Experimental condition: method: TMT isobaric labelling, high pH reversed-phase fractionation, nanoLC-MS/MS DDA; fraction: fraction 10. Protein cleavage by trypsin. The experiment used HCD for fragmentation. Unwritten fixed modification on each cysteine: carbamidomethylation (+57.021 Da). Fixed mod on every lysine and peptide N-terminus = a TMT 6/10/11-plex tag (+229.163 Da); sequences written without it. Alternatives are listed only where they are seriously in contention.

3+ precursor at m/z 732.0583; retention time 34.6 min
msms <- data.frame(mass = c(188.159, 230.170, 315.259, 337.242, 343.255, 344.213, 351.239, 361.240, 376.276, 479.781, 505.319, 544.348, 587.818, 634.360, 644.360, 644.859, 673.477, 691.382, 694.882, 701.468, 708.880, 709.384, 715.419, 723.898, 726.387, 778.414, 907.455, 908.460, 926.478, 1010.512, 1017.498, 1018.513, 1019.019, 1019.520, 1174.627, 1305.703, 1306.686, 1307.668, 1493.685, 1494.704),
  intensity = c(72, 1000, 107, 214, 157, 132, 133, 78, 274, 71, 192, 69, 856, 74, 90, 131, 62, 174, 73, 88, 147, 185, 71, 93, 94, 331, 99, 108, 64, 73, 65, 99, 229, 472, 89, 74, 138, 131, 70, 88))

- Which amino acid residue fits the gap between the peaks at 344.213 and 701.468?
  The two peaks differ by 357.255; this matches lysine (K) with a TMT 6/10/11-plex tag, residue mass 357.258.

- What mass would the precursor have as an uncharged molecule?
  In daltons, 2193.153, from (m/z − 1.00728) × 3.

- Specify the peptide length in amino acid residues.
  Residue count: 13.

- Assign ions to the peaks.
  230.170 [intact tag] | 344.213 [b1] | 351.239 [b2 2+] | 376.276 [y1] | 479.781 [b4 2+] | 505.319 [y2] | 587.818 [b6 2+] | 634.360 [y3] | 644.360 [b7 2+] | 644.859 [b7 2+ M+1] | 673.477 [a2] | 691.382 [y4] | 701.468 [b2] | 708.880 [b8 2+] | 709.384 [b8 2+ M+1] | 726.387 [parent-NH3 3+] | 778.414 [y5] | 907.455 [y6] | 908.460 [y6 M+1] | 1174.627 [b6] | 1493.685 [y11]

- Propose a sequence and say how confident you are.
  NKPCTDLESGEEK
Match confidence: 0.99

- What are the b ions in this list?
  b1, b2, b4, b6, b7 and b8.